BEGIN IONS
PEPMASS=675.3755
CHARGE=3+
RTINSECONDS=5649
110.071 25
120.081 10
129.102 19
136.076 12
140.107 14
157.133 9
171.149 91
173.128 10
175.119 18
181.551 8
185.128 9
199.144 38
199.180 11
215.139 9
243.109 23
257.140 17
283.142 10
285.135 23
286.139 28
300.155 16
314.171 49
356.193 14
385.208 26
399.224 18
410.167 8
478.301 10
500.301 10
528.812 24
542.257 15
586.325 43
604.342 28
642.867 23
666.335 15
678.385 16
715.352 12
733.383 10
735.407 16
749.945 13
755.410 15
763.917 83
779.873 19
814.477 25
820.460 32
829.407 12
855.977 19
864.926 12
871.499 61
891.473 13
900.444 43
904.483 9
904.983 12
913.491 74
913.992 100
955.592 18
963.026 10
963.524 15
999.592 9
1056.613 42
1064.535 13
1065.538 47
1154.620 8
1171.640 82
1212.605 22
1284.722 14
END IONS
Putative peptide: VVDALGNAIDGKGPIGSK(prop)TR
Match confidence: 55%
Peak annotations:
internal AL-CO: 157.133
a2: 171.149
y1: 175.119
internal AL: 185.128
b2: 199.144
internal GNA: 243.109
internal VDA: 286.139
internal DAL: 300.155
b3: 314.171
internal ALGN: 356.193
b4: 385.208
internal VDAL: 399.224
y9++: 500.301
y10++: 528.812
y11++: 586.325
y5: 604.342
y12++: 642.867
y13++: 678.385
y14++: 735.407
y15-NH3++: 755.410
y15++: 763.917
y7: 814.477
y16++: 820.460
y17++: 855.977
y8: 871.499
y18-H2O++: 904.483
y18-NH3++: 904.983
y18++: 913.491
y18++ 13C: 913.992
y19++: 963.026
y19++ 13C: 963.524
y9: 999.592
y10: 1056.613
y11-NH3: 1154.620
y11: 1171.640
y12: 1284.722

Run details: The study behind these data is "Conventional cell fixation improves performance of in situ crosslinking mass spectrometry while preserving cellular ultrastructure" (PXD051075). Species in the dataset: Escherichia coli and Homo sapiens. Conditions of this sample: strain: A549; material: cells; treatment: 4% formaldehyde fixation; dose: 1 mM labeling reagent; time: 30 min labeling; medium: Ham's F-12K with 10% FBS. For digestion, trypsin was used. Note that the data were acquired on Orbitrap Eclipse with HCD fragmentation.